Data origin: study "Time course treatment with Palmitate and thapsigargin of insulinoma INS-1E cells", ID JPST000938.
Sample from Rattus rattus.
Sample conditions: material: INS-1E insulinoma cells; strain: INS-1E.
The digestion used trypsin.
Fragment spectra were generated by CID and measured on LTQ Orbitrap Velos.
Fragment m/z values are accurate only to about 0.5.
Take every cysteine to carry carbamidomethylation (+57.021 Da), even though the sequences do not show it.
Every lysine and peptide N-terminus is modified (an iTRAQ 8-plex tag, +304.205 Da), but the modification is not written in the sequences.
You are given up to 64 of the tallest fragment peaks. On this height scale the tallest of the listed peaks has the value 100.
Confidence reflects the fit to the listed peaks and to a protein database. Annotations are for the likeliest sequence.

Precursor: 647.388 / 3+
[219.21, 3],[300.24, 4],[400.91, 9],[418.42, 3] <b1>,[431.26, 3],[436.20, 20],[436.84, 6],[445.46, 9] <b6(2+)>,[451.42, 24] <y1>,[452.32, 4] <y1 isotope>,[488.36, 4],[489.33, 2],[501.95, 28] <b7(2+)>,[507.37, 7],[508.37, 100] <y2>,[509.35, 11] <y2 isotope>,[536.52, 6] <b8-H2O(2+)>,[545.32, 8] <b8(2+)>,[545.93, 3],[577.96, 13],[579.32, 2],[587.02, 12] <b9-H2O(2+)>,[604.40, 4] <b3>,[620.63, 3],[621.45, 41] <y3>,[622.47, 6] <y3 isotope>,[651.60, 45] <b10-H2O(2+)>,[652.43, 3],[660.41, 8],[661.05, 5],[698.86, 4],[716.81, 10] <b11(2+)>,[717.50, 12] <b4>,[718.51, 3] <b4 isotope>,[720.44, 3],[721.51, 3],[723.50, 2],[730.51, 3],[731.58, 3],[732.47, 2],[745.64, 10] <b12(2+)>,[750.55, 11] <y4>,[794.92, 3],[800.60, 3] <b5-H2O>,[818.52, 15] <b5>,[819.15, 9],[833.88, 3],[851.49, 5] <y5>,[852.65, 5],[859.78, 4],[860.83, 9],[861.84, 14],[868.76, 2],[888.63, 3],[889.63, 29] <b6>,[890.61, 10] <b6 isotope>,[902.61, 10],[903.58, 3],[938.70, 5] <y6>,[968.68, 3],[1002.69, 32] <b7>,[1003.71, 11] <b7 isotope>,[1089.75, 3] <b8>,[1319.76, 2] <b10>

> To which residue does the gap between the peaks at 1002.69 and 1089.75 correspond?
The gap is 87.06, which matches serine (S), residue mass 87.03.

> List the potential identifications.
LADITAISTELGK - 0.99

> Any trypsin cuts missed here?
No missed cleavages.

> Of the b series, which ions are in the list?
b1, b3, b4, b5, b6, b7, b8, b10, b11 and b12.